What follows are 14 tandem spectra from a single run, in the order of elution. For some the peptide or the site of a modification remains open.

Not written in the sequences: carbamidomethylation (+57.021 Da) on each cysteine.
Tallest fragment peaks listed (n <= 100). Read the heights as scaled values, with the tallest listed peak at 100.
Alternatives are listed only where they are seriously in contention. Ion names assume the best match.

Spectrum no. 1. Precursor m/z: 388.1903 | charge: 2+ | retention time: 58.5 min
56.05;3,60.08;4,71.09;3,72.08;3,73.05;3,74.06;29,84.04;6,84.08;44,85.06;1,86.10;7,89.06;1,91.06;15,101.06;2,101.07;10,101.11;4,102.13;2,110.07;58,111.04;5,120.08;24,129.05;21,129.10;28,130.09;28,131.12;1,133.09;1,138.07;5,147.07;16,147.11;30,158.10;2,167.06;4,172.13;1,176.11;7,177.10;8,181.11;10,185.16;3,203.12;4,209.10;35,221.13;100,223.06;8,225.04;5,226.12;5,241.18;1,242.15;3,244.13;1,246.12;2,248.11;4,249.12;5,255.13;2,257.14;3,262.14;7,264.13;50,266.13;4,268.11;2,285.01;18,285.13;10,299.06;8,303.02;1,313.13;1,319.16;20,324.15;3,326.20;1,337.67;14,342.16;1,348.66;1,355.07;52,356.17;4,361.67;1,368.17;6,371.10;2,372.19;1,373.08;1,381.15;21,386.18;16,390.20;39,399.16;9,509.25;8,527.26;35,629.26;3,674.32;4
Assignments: 147.11 y1 | 262.14 y2 | 319.16 y3 | 390.20 y4 | 527.26 y5 | 264.13 y5++ | 674.32 y6 | 337.67 y6++ | 249.12 b2 | 386.18 b3 | 629.26 b6 | 129.10 y1-H2O | 130.09 y1-NH3 | 244.13 y2-H2O | 372.19 y4-H2O | 509.25 y5-H2O | 255.13 y5-H2O++ | 368.17 b3-H2O | 74.06 a1 | 221.13 a2 | 181.11 internal-HA-CO | 209.10 internal-HA | 257.14 internal-FH-CO | 266.13 internal-HAG | 285.13 internal-FH | 356.17 internal-FHA | 381.15 internal-HAGD | 84.08 imm(K-NH3) | 101.11 imm(K) | 110.07 imm(H) | 120.08 imm(F)
Best match: TFHAGDK
P(correct): 99%

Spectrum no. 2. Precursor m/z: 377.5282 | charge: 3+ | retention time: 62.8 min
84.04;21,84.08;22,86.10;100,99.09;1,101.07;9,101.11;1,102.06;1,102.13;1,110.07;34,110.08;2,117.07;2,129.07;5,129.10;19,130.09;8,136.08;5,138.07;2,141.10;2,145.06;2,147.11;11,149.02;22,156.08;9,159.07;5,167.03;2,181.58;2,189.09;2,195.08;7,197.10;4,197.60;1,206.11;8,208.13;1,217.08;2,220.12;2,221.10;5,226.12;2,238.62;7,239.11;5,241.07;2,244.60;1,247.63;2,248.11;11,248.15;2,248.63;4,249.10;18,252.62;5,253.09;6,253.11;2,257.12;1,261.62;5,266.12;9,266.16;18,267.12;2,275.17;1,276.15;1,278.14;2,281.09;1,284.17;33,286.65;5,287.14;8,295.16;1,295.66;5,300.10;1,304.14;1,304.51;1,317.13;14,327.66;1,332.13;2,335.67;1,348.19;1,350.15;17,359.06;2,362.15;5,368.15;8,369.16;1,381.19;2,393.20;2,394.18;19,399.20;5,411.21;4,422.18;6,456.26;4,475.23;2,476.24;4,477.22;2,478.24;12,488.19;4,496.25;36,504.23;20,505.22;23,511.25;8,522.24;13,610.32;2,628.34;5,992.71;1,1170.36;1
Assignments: 147.11 y1 | 284.17 y2 | 399.20 y3 | 496.25 y4 | 248.63 y4++ | 266.12 b2 | 394.18 b3 | 197.60 b3++ | 522.24 b4 | 261.62 b4++ | 129.10 y1-H2O | 130.09 y1-NH3 | 266.16 y2-H2O | 381.19 y3-H2O | 478.24 y4-H2O | 248.11 b2-H2O | 249.10 b2-NH3 | 504.23 b4-H2O | 505.22 b4-NH3 | 252.62 b4-H2O++ | 253.11 b4-NH3++ | 101.07 a1 | 253.09 internal-DH | 257.12 internal-QQ | 350.15 internal-PDH | 84.04 imm(Q-NH3) | 84.08 imm(K-NH3) | 86.10 imm(L/I) | 101.11 imm(K) | 110.07 imm(H)
Best match: QHQQIPDHK
P(correct): 99%

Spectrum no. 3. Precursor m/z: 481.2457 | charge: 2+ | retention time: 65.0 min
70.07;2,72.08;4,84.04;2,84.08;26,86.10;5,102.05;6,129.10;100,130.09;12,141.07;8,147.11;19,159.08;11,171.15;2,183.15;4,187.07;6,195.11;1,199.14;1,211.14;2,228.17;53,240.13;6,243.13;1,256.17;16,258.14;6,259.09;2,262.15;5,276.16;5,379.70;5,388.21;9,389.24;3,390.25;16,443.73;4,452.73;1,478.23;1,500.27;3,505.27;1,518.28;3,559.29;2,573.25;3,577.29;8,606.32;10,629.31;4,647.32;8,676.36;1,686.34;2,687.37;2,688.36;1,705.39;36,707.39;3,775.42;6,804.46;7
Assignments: 147.11 y1 | 276.16 y2 | 389.24 y3 | 518.28 y4 | 647.32 y5 | 775.42 y6 | 388.21 y6++ | 452.73 y7++ | 187.07 b2 | 573.25 b5 | 686.34 b6 | 129.10 y1-H2O | 130.09 y1-NH3 | 258.14 y2-H2O | 500.27 y4-H2O | 629.31 y5-H2O | 379.70 y6-NH3++ | 443.73 y7-H2O++ | 159.08 a2 | 84.04 imm(E-H2O) | 84.08 imm(K-NH3) | 86.10 imm(L/I) | 102.05 imm(E)
Best match: GEKEELEK
P(correct): 99%

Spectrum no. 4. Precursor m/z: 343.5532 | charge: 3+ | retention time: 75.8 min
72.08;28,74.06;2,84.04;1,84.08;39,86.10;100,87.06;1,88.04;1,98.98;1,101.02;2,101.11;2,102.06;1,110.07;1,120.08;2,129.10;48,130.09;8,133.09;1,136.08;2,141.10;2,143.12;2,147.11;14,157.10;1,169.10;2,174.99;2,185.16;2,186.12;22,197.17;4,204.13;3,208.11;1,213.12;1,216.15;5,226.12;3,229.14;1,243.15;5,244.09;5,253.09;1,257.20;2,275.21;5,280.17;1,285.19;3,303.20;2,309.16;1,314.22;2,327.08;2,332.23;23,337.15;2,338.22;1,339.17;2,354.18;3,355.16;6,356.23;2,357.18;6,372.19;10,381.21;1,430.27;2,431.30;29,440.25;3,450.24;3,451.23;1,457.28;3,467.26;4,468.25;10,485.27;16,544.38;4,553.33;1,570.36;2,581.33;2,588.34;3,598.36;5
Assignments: 147.11 y1 | 74.06 y1++ | 275.21 y2 | 332.23 y3 | 431.30 y4 | 216.15 y4++ | 544.38 y5 | 243.15 b2 | 372.19 b3 | 485.27 b4 | 598.36 b5 | 129.10 y1-H2O | 130.09 y1-NH3 | 257.20 y2-H2O | 314.22 y3-H2O | 226.12 b2-NH3 | 354.18 b3-H2O | 355.16 b3-NH3 | 467.26 b4-H2O | 468.25 b4-NH3 | 581.33 b5-NH3 | 101.11 a1 | 457.28 a4 | 570.36 a5 | 157.10 internal-VG | 186.12 internal-GK | 244.09 internal-NE | 285.19 internal-VGK | 339.17 internal-NEL-H2O | 357.18 internal-NEL | 72.08 imm(V) | 84.04 imm(E-H2O) | 84.08 imm(K-NH3) | 86.10 imm(L/I) | 87.06 imm(N) | 102.06 imm(E)
Best match: KNELIVGKK
P(correct): 99%

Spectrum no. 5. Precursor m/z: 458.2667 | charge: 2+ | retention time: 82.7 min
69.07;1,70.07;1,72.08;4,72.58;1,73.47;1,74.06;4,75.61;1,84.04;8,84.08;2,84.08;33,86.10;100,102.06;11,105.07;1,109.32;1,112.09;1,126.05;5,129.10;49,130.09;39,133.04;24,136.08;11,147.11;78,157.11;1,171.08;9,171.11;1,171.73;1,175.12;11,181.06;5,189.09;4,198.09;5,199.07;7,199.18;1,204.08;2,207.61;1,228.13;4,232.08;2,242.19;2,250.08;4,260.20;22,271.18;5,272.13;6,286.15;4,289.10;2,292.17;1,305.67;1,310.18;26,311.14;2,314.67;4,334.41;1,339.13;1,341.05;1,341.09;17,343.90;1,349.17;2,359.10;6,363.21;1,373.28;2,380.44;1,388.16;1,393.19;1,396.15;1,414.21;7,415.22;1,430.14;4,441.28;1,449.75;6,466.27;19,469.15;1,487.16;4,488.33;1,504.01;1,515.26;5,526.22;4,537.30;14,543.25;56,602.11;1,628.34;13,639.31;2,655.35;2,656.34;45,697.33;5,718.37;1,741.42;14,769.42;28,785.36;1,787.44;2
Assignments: 147.11 y1 | 260.20 y2 | 373.28 y3 | 286.15 b2 | 414.21 b3 | 543.25 b4 | 272.13 b4++ | 656.34 b5 | 769.42 b6 | 129.10 y1-H2O | 130.09 y1-NH3 | 242.19 y2-H2O | 526.22 b4-NH3 | 639.31 b5-NH3 | 515.26 a4 | 628.34 a5 | 741.42 a6 | 449.75 parent-NH3++ | 84.04 imm(E-H2O) | 84.08 imm(K-NH3) | 86.10 imm(L/I) | 102.06 imm(E) | 112.09 imm(R-NH3)
Best match: REQEILK
P(correct): 95%

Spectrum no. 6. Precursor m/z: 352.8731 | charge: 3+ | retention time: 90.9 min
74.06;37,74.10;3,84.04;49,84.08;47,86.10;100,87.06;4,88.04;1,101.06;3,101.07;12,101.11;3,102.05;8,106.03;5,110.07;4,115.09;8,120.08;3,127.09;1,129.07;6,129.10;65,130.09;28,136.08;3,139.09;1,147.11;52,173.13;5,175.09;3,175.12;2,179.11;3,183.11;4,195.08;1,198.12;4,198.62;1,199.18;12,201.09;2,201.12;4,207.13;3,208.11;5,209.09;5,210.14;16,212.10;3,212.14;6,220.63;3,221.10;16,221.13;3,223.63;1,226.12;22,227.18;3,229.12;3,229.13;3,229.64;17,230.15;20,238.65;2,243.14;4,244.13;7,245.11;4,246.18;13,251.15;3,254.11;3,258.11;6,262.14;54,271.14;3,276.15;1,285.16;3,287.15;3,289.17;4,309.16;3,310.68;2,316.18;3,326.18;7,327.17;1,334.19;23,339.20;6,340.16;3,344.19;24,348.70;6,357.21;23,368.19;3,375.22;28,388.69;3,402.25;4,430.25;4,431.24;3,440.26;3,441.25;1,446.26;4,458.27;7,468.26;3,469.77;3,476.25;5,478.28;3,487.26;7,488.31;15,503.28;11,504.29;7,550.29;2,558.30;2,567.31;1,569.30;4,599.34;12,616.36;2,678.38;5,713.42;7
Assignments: 147.11 y1 | 74.06 y1++ | 262.14 y2 | 375.22 y3 | 488.31 y4 | 616.36 y5 | 713.42 y6 | 357.21 y6++ | 478.28 y8++ | 230.15 b2 | 344.19 b3 | 441.25 b4 | 221.13 b4++ | 569.30 b5 | 285.16 b5++ | 129.10 y1-H2O | 130.09 y1-NH3 | 244.13 y2-H2O | 245.11 y2-NH3 | 179.11 y3-H2O++ | 599.34 y5-NH3 | 348.70 y6-NH3++ | 469.77 y8-NH3++ | 212.14 b2-H2O | 326.18 b3-H2O | 327.17 b3-NH3 | 276.15 b5-H2O++ | 198.12 internal-PQ-CO | 199.18 internal-LI-CO | 201.12 internal-ID-CO | 212.10 internal-NP | 226.12 internal-PQ | 227.18 internal-LI | 229.12 internal-ID | 243.14 internal-KN | 339.20 internal-PQL | 340.16 internal-NPQ | 468.26 internal-KNPQ | 567.31 internal-PQLID | 84.04 imm(Q-NH3) | 84.08 imm(K-NH3) | 86.10 imm(L/I) | 87.06 imm(N) | 88.04 imm(D) | 101.07 imm(Q) | 101.11 imm(K)
Best match: TKNPQLIDK
P(correct): 99%

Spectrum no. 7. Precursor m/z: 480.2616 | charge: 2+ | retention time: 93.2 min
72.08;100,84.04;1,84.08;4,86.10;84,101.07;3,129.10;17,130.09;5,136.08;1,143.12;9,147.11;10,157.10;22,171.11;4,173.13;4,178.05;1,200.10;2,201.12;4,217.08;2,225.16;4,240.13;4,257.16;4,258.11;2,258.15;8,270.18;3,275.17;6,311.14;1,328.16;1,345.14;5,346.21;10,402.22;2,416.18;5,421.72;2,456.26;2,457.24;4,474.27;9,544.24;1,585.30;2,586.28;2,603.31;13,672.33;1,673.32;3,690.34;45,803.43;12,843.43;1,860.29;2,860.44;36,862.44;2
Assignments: 147.11 y1 | 275.17 y2 | 346.21 y3 | 474.27 y4 | 603.31 y5 | 690.34 y6 | 803.43 y7 | 402.22 y7++ | 860.44 y8 | 157.10 b2 | 270.18 b3 | 130.09 y1-NH3 | 257.16 y2-H2O | 258.15 y2-NH3 | 456.26 y4-H2O | 457.24 y4-NH3 | 585.30 y5-H2O | 586.28 y5-NH3 | 672.33 y6-H2O | 673.32 y6-NH3 | 421.72 y8-H2O++ | 129.10 a2 | 143.12 internal-GL-CO | 171.11 internal-GL | 173.13 internal-LS-CO | 200.10 internal-QA | 201.12 internal-LS | 217.08 internal-SE | 258.11 internal-EQ | 328.16 internal-QAQ | 345.14 internal-SEQ | 416.18 internal-SEQA | 72.08 imm(V) | 84.04 imm(E-H2O) | 84.08 imm(K-NH3) | 86.10 imm(L/I) | 101.07 imm(Q)
Best match: VGLSEQAQK
P(correct): 99%

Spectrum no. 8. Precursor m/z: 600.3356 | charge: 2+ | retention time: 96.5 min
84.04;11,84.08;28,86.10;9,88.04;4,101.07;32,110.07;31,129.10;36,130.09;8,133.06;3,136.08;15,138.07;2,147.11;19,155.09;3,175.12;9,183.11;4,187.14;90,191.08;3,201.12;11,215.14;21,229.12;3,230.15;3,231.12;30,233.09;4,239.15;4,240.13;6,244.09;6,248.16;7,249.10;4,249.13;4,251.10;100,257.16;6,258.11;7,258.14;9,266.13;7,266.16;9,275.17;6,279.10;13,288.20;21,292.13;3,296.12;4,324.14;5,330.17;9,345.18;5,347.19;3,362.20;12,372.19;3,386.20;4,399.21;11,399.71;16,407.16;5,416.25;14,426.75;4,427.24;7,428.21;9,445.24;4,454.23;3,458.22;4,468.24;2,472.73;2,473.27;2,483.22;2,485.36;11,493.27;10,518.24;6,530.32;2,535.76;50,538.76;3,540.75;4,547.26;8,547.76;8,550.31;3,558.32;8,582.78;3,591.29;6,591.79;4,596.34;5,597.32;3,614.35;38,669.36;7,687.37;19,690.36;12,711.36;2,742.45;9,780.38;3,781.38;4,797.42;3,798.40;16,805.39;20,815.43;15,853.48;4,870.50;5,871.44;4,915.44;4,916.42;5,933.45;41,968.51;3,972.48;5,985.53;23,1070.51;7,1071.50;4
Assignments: 147.11 y1 | 275.17 y2 | 614.35 y5 | 742.45 y6 | 870.50 y7 | 201.12 b2 | 330.17 b3 | 458.22 b4 | 129.10 y1-H2O | 130.09 y1-NH3 | 257.16 y2-H2O | 258.14 y2-NH3 | 386.20 y3-H2O | 596.34 y5-H2O | 597.32 y5-NH3 | 853.48 y7-NH3 | 426.75 y7-H2O++ | 427.24 y7-NH3++ | 183.11 b2-H2O | 84.04 imm(E-H2O) | 84.08 imm(K-NH3) | 86.10 imm(L/I) | 101.07 imm(Q)
Best match: LSEQKPIEQK
P(correct): 20%
Alternative assignments: LSEQKPLEQK (20%); ISEQKPIEQK (20%); ISEQKPLEQK (20%)

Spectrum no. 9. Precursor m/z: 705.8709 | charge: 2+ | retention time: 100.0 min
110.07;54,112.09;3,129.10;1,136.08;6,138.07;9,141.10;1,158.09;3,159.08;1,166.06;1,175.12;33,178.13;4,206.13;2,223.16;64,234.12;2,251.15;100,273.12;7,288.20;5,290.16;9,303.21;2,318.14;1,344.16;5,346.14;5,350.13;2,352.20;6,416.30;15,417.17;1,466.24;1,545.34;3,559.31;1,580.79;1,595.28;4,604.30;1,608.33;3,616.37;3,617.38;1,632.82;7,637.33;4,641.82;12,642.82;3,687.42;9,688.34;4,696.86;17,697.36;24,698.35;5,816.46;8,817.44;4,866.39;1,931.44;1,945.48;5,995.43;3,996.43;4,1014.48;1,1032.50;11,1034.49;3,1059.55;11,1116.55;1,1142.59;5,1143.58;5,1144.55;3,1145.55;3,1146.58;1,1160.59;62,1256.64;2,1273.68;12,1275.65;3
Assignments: 303.21 y2 | 416.30 y3 | 545.34 y4 | 616.37 y5 | 687.42 y6 | 816.46 y7 | 945.48 y8 | 1059.55 y9 | 1160.59 y10 | 580.79 y10++ | 1273.68 y11 | 637.33 y11++ | 251.15 b2 | 352.20 b3 | 466.24 b4 | 595.28 b5 | 866.39 b8 | 995.43 b9 | 632.82 b11++ | 129.10 y1-H2O | 1142.59 y10-H2O | 1143.58 y10-NH3 | 1256.64 y11-NH3 | 223.16 a2 | 696.86 parent-H2O++ | 697.36 parent-NH3++ | 110.07 imm(H) | 112.09 imm(R-NH3) | 996.43 b9 iso1
Best match: HLTNEEAAEIRK
P(correct): 99%

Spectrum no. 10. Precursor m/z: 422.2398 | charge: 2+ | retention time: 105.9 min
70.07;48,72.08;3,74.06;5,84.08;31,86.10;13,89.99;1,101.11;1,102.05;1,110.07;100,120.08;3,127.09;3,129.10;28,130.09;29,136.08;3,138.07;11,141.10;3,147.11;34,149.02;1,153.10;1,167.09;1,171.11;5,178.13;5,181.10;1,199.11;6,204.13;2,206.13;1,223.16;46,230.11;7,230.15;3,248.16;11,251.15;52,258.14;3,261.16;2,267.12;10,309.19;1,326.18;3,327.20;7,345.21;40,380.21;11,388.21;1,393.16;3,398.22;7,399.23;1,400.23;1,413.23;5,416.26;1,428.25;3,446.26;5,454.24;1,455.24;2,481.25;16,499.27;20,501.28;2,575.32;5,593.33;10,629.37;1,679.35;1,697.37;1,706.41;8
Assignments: 147.11 y1 | 248.16 y2 | 345.21 y3 | 446.26 y4 | 593.33 y5 | 706.41 y6 | 251.15 b2 | 398.22 b3 | 499.27 b4 | 697.37 b6 | 129.10 y1-H2O | 130.09 y1-NH3 | 230.15 y2-H2O | 327.20 y3-H2O | 428.25 y4-H2O | 575.32 y5-H2O | 380.21 b3-H2O | 481.25 b4-H2O | 679.35 b6-H2O | 223.16 a2 | 413.23 parent-H2O++ | 171.11 internal-TP-CO | 181.10 internal-TP-H2O | 199.11 internal-TP | 261.16 internal-LF | 70.07 imm(P) | 74.06 imm(T) | 84.08 imm(K-NH3) | 86.10 imm(L/I) | 101.11 imm(K) | 110.07 imm(H) | 120.08 imm(F)
Best match: HLFTPTK
P(correct): 99%

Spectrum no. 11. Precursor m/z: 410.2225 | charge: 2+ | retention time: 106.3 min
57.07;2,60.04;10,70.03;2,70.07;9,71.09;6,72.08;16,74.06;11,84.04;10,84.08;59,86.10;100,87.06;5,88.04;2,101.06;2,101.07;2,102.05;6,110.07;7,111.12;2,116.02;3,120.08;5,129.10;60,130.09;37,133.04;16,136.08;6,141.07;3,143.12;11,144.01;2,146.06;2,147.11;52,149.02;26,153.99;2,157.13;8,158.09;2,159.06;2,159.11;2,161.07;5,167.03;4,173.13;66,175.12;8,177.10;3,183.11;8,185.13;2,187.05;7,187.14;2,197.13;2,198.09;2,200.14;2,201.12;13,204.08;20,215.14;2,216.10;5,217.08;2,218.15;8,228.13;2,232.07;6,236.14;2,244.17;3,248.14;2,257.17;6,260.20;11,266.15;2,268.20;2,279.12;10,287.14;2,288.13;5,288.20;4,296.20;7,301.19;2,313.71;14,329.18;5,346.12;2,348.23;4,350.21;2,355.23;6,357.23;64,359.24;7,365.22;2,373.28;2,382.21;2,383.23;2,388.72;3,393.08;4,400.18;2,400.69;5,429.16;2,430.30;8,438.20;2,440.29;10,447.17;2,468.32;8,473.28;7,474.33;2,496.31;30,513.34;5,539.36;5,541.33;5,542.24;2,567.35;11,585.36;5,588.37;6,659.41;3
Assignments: 147.11 y1 | 260.20 y2 | 373.28 y3 | 474.33 y4 | 588.37 y5 | 659.41 y6 | 232.07 b2 | 346.12 b3 | 447.17 b4 | 129.10 y1-H2O | 130.09 y1-NH3 | 429.16 b4-H2O | 542.24 b5-H2O | 133.04 a1 | 204.08 a2 | 287.14 internal-ANT | 329.18 internal-NTL | 74.06 imm(T) | 84.08 imm(K-NH3) | 86.10 imm(L/I) | 87.06 imm(N)
Best match: CANTLIK
P(correct): 99%

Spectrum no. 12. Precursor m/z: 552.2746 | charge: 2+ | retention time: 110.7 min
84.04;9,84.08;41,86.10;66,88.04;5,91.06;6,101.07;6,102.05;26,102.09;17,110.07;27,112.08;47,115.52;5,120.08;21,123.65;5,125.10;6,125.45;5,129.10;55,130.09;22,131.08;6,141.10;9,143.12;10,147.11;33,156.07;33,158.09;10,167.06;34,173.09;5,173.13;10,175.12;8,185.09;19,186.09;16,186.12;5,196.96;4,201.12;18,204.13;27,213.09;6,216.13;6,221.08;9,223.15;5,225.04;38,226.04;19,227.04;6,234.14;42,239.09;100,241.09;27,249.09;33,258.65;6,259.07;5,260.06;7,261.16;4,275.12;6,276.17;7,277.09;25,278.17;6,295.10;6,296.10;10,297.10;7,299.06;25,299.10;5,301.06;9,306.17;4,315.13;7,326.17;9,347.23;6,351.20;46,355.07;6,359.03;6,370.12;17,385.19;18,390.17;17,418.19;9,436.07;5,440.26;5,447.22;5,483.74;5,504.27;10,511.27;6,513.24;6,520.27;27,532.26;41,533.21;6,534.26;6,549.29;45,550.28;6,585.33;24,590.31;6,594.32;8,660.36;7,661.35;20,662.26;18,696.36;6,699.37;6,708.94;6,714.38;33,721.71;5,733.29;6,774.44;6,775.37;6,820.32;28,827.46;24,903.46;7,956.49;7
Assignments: 147.11 y1 | 234.14 y2 | 347.23 y3 | 585.33 y5 | 714.38 y6 | 827.46 y7 | 956.49 y8 | 277.09 b2 | 390.17 b3 | 129.10 y1-H2O | 130.09 y1-NH3 | 216.13 y2-H2O | 696.36 y6-H2O | 213.09 b2-CH4SO | 259.07 b2-H2O | 326.17 b3-CH4SO | 249.09 a2 | 520.27 parent-CH4SO++ | 84.04 imm(E-H2O) | 84.08 imm(K-NH3) | 86.10 imm(L/I) | 102.05 imm(E) | 110.07 imm(H)
Best match: M[Oxidation]ELETHLSK
P(correct): 99%

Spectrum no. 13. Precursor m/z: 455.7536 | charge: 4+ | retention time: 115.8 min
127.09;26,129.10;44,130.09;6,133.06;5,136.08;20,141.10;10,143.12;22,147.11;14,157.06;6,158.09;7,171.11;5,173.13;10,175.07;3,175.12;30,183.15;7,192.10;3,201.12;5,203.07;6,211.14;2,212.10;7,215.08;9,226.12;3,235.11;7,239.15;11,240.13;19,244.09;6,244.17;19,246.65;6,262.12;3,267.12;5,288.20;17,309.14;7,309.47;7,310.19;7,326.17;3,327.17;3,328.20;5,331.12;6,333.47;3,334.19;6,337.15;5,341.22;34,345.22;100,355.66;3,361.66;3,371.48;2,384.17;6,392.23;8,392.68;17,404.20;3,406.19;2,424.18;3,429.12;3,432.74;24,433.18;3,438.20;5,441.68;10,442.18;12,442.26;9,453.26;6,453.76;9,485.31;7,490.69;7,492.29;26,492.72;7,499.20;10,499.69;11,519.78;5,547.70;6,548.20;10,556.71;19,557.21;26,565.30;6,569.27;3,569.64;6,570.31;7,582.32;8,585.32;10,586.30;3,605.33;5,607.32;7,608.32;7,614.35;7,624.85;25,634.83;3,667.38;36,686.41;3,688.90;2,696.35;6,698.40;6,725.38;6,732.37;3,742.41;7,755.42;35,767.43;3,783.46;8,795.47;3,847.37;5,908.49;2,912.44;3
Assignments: 147.11 y1 | 244.17 y2 | 341.22 y3 | 171.11 y3++ | 442.26 y4 | 667.38 y6 | 334.19 y6++ | 795.47 y7 | 519.78 y9++ | 624.85 y11++ | 688.90 y12++ | 569.64 y15+++ | 201.12 b2 | 129.10 y1-H2O | 130.09 y1-NH3 | 453.26 y8-H2O++ | 453.76 y8-NH3++ | 173.13 a2
Best match: LSDQKPLDQKPQTPPK
P(correct): 99%

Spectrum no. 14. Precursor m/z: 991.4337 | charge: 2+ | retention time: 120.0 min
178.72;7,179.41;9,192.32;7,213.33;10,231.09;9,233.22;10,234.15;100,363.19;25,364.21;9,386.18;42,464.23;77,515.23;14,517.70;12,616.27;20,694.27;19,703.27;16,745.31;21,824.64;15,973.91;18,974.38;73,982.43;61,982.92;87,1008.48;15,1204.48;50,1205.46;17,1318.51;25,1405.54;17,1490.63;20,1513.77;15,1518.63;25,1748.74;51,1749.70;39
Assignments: 234.15 y2 | 363.19 y3 | 464.23 y4 | 386.18 b3 | 515.23 b4 | 616.27 b5 | 745.31 b6 | 1518.63 b13 | 1748.74 b15 | 1490.63 a13 | 982.43 parent-H2O++ | 982.92 parent-NH3++ | 231.09 internal-ET
Best match: RNDETENETENSVTESK
P(correct): 90%

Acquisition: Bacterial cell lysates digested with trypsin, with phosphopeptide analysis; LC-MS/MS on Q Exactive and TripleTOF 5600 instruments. Conditions of this sample: organism: Helicobacter pylori. Proteolysis was carried out with trypsin.